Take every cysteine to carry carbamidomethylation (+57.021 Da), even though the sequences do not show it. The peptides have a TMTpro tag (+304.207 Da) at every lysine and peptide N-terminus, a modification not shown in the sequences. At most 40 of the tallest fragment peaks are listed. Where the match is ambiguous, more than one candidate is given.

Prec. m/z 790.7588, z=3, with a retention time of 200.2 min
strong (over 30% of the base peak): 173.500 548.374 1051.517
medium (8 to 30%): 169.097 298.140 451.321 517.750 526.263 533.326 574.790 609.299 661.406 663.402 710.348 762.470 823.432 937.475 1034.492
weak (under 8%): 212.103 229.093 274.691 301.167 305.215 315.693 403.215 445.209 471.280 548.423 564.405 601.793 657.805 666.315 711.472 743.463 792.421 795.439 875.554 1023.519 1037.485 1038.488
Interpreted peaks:
451.32  y1
548.37  y2
274.69  y2^2+
663.40  y3
762.47  y4
875.55  y5
609.30  b3
710.35  b4
823.43  b5
937.48  b6
1051.52  b7
1034.49  b7-17
795.44  a5
1023.52  a7
169.10  internal PA
212.10  internal NP
229.09  internal NN
298.14  internal PAE
445.21  internal PAEF
305.22  cleaved tag
Assignment: SGCTINNPAEFIVDPK
How sure: near certain, 99%
Calculated monoisotopic mass: 2369.2546 Da | Precursor error: -0.0 ppm | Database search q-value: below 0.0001 | Organism: Mus musculus | Neutral mass: 2369.255 Da | Residues the ladder does not order: S1-C3, P8-F11

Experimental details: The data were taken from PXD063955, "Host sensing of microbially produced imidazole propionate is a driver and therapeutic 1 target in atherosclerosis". organism=Mus musculus. Protein cleavage by trypsin. Which instrument and fragmentation? Orbitrap Fusion and HCD.